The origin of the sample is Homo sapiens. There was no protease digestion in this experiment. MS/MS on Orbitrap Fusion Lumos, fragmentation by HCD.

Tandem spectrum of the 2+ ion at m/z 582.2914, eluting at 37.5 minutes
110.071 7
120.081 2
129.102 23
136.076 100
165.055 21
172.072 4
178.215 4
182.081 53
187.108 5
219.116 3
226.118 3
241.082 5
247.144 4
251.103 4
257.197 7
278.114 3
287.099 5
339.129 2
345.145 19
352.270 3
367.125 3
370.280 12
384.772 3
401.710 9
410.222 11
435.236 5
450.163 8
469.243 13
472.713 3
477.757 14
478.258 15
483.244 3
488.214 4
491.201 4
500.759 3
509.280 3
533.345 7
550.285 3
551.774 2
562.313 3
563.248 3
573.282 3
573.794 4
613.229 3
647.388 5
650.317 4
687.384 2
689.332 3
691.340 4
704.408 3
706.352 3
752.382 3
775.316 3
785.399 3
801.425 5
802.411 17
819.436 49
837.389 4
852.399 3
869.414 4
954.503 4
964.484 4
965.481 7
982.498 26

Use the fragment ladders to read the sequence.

Precursor at m/z 582.2914 and 2+, hence neutral mass 1162.568 Da.

The b series goes from the N-terminus, and its starting value is a proton (1.007):
b2 257.197: +256.190 = tentatively K + K
b3 370.280: +113.083 = L/I
b4 533.345: +163.065 = Y
b5 647.388: +114.043 = N
b6 704.408: +57.020 = G
b7 819.436: +115.028 = D
b8 982.498: +163.062 = Y
Final b -> MH+ less water: 163.07 = Y

These steps get as far as [256.190]LYNGDYY, leaving the gaps open. L = Leu or Ile.

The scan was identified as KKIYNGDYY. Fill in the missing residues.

The gap of 256.190 is KK, calculated 256.190.
Calculated mass 1162.566 Da; observed 1162.568 Da.

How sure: 99%
Annotated peaks:
- y1, 182.08
- y2, 345.15
- b2, 257.20
- b3, 370.28
- b4, 533.35
- b5, 647.39
- b6, 704.41
- b7, 819.44
- b7(2+), 410.22
- b8, 982.50
- y5-H2O, 613.23
- b3-H2O, 352.27
- b6-NH3, 687.38
- b7-H2O, 801.43
- b7-NH3, 802.41
- b7-NH3(2+), 401.71
- b8-H2O, 964.48
- b8-NH3, 965.48
- b8-NH3(2+), 483.24
- a8, 954.50
- precursor-H2O(2+), 573.28
- internal NG, 172.07
- internal YN, 278.11
- internal NGD, 287.10
- internal YNGD, 450.16
- Y immonium, 136.08